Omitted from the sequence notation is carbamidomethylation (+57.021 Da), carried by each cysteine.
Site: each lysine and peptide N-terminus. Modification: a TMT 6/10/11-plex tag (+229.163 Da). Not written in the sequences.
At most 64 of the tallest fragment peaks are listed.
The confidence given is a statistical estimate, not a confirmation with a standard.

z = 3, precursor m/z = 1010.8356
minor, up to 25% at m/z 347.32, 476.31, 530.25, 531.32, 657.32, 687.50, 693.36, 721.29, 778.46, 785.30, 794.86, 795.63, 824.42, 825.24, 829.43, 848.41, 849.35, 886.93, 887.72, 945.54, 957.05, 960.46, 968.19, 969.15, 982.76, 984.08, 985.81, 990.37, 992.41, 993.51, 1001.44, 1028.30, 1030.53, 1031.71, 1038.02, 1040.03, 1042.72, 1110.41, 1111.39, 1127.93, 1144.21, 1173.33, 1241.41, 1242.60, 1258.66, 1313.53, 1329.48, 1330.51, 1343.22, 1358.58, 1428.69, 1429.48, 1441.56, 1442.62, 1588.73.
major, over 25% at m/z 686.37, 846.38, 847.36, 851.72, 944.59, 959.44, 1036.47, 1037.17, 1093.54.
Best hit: NSVYMGSAAMAEFLADIALCPLEATR (99%)
Molecular formula: C129[13C]4H213N32[15N]O41S3
Theoretical neutral mass: 3029.4863 Da
Explained intensity: 70%
From protein: Mitochondrial phosphate carrier protein (MIR1, P23641)
Residues: 115-140
Residues the ladder does not order: N1-V3, G6-A9, M10-E12, P21-L22, E23-T25
Matched peaks: 476.31 y(4) | 530.25 b(3) | 531.32 b(3) M+1 | 686.37 y(6) | 687.50 y(6) M+1 | 693.36 b(4) | 794.86 b(13)++ | 824.42 b(5) | 829.43 y(7)-NH3 | 846.38 y(7) | 847.36 y(7) M+1 | 851.72 b(14)++ | 944.59 b(16)++ | 959.44 y(8) | 960.46 y(8) M+1 | 992.41 b(17)-H2O++ or b(17)-NH3++ | 1030.53 y(9) | 1031.71 y(9) M+1 | 1036.47 b(18)++ | 1093.54 b(19)++ | 1110.41 b(9) | 1111.39 b(9) M+1 | 1173.33 b(20)++ | 1258.66 y(11) | 1428.69 b(25)++ | 1441.56 b(12) | 1588.73 b(13)

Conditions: Sample organism: Saccharomyces cerevisiae. Sample details: run type: fraction series; method: TMT 2-plex, multinotch SPS-MS3, Orbitrap Fusion; fraction: super-fraction 1. Low-resolution MS/MS; allow 0.5 m/z on fragment masses.